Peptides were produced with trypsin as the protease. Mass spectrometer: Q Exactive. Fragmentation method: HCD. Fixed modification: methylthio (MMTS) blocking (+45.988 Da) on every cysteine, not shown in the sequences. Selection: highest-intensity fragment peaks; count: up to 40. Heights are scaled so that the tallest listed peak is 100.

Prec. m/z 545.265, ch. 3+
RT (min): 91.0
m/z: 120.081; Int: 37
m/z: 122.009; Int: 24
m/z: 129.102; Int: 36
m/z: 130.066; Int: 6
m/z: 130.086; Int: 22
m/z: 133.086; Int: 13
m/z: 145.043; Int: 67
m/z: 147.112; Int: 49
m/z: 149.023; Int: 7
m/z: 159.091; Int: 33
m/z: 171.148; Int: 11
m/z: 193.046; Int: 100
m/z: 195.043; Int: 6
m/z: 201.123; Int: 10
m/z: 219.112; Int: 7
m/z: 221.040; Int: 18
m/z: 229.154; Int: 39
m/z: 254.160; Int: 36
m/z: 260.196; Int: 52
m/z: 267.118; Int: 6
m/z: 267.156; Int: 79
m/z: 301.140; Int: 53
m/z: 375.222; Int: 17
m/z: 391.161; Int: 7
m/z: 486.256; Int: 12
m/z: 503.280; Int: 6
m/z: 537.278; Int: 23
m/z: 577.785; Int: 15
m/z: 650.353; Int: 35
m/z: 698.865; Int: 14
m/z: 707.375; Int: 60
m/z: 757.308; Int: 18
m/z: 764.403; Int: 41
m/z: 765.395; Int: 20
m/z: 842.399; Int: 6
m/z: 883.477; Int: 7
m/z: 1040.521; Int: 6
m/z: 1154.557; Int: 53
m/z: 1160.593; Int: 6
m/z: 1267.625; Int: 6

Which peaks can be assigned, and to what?
120.081 is imm(F), 129.102 is y1-H2O, 130.086 is y1-NH3, 147.112 is y1, 193.046 is a2, 221.040 is b2, 254.160 is int PR, 260.196 is y2, 375.222 is y3, 391.161 is int FQD, 486.256 is y4-NH3, 503.280 is y4, 537.278 is int PRPEG, 650.353 is y5, 698.865 is y12-NH3^2, 707.375 is y12^2, 757.308 is b7, 1160.593 is y10

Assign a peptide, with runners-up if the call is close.
ACPRPEGLNFQDLK (0.99)

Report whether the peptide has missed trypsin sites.
No missed cleavages.

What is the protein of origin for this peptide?
Replication protein A 32 kDa subunit (RPA2, P15927), residues 218 to 231.

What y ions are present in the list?
y1, y2, y3, y4, y5, y10 and y12.

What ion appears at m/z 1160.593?
m/z 1160.593 is labelled y10, which refers to the last 10 residues (PEGLNFQDLK), charge 1+.